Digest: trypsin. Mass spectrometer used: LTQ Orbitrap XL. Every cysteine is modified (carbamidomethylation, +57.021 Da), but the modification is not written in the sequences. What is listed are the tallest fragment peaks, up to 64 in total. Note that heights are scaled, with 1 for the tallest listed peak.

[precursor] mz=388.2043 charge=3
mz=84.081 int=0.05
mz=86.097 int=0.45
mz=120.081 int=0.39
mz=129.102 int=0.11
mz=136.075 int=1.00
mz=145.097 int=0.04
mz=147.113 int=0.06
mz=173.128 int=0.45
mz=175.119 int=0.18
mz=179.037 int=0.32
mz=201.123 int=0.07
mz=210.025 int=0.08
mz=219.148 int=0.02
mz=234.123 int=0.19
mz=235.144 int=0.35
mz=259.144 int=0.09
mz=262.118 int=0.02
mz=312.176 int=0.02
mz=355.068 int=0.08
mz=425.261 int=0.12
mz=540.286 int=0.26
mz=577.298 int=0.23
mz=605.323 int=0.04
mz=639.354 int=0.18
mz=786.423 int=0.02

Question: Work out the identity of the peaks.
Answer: 175.12 -> y1 +R, 312.18 -> y2 +H, 425.26 -> y3 +L, 540.29 -> y4 +D, 639.35 -> y5 +V, 786.42 -> y6 +F, 235.14 -> a2, 234.12 -> NF-CO internal, 262.12 -> NF internal, 86.10 -> imm(L/I), 120.08 -> imm(F), 136.08 -> imm(Y)

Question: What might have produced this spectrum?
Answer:
#1 YVNFVDLHR (very high)

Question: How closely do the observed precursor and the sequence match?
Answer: Since the calculated m/z is 388.2050, the error works out to -1.7 ppm.

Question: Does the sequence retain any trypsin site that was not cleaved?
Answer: No.

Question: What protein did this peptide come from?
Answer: Donor of Fe2+ and regulator of cysteine desulfurase activity (iscX, Q88PK2), residues 26 to 34.